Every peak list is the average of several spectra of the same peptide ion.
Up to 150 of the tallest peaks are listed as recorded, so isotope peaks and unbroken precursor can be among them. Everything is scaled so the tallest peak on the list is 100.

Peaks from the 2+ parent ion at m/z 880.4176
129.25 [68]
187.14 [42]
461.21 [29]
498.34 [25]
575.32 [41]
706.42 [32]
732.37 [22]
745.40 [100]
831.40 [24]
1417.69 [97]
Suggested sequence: QDVC[+57.0215]DAIAAAVADVGER
Probability correct: 0.60
Competing matches: none
Fragment ions:
575.32  y5
745.40  y7
1417.69  y14

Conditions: Sample species: Zea mays. Fragment ions were generated by HCD. Low-resolution MS/MS; allow 0.5 m/z on fragment masses.